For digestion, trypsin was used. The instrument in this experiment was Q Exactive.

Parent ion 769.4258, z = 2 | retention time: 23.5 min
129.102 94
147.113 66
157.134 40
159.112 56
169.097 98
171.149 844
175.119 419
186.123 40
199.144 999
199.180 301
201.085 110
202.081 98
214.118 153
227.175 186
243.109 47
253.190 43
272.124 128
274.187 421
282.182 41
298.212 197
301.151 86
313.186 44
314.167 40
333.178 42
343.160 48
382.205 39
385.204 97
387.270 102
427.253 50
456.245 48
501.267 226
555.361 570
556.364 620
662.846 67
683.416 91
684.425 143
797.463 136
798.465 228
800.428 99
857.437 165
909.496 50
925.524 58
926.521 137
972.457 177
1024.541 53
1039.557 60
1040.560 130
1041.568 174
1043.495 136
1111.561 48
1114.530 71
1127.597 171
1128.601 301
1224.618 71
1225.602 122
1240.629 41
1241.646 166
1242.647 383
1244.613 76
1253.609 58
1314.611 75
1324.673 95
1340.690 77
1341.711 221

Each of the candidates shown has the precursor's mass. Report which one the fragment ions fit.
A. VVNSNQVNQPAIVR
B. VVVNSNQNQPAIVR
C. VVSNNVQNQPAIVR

B fits best.

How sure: firm, 99%
Assigned peaks: 171.149 a2; 175.119 y1; 199.144 b2; 274.187 y2; 282.182 PAI internal; 298.212 b3; 301.151 VNS internal; 313.186 VVN internal; 387.270 y3; 555.361 y5; 683.416 y6; 797.463 y7; 925.524 y8; 1039.557 y9; 1240.629 y11